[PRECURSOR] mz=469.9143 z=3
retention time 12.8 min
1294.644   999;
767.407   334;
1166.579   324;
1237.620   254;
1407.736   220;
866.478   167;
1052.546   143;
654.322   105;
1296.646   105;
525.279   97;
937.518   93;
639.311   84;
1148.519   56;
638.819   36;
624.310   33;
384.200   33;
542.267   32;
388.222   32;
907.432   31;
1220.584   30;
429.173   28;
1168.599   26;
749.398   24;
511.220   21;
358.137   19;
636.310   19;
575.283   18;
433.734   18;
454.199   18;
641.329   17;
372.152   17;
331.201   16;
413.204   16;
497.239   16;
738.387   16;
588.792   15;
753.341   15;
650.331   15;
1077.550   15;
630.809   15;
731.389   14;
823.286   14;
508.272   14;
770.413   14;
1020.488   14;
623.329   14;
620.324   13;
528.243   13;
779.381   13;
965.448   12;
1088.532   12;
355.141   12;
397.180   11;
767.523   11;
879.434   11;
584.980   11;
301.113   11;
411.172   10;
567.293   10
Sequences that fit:
- LGANDAVLEHGPSK (99%)
Modified residues: none | Elemental formula: C60H98N18O21 | Monoisotopic mass: 1406.7154 Da | Share of listed intensity explained: 84% | Bond coverage: 11 of 13 | Precursor neutral mass: 1406.721 Da | Termini: one end was not made by the enzyme
Peak assignments: 331.201: y3 | 388.222: y4 | 525.279: y5 | 654.322: y6 | 767.407: y7 | 384.200: y7²⁺ | 866.478: y8 | 433.734: y8²⁺ | 937.518: y9 | 1052.546: y10 | 1166.579: y11 | 1237.620: y12 | 1294.644: y13 | 542.267: b6 | 641.329: b7 | 1077.550: b11 | 636.310: y6-H2O | 749.398: y7-H2O | 575.283: y11-NH3²⁺ | 1220.584: y12-NH3 | 638.819: y13-H2O²⁺ | 639.311: y13-NH3²⁺ | 454.199: b5-NH3 | 624.310: b7-NH3 | 1407.736: precursor | 301.113: internal AND | 358.137: internal GAND | 372.152: internal ANDA

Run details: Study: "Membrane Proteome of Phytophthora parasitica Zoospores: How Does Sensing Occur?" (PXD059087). Sample source (organism): Phytophthora nicotianae. Sample details: material: zoospore flagella membrane fraction; time: zoospore stage; medium: V8 liquid medium, then 2% water agar for 7 days, zoospores released in water; extract: membrane-enriched (Mem-PER), SDS-PAGE gel band in-gel tryptic digest. Digestion enzyme: trypsin. Instrument of acquisition: timsTOF Pro.